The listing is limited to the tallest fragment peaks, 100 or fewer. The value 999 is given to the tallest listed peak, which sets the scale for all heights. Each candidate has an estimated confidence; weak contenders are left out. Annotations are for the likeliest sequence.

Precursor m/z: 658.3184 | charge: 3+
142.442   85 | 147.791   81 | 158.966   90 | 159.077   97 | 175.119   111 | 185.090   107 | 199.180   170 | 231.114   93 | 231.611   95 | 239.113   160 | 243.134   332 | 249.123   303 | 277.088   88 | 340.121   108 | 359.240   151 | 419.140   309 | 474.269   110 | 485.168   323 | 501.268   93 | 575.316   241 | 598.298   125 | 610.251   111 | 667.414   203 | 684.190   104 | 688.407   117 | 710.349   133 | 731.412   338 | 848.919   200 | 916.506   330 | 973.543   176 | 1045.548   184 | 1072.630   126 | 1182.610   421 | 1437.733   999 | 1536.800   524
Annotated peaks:
mz,ion
175.119,y1
359.240,y3
474.269,y4
575.316,y5
916.506,y8
1045.548,y9
1182.610,y10
1437.733,y13
1536.800,y14
848.919,y15++
419.140,b3-H2O
249.123,a2
239.113,internal TH
Putative peptide: EFC(cam)VGPTHEEVITDLAR
Confidence: confident
PTMs: carbamidomethylation on C3
Explained intensity: 56%
Bond coverage: 10 of 16
Species: Pseudomonas aeruginosa
Order not fixed by the main ion series: E1-F2, G5-T7, E10-I12, L15-A16

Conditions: Sample from Pseudomonas aeruginosa BWHPSA046. Sample details: strain: PAO1; material: total cell lysate; extract: streptavidin enrichment of desthiobiotin-clicked proteins. The peptides come from proteins digested with trypsin. The mass spectrometer used for acquisition was Q Exactive Plus. The software merged each recognised isotope cluster into one peak at charge 1.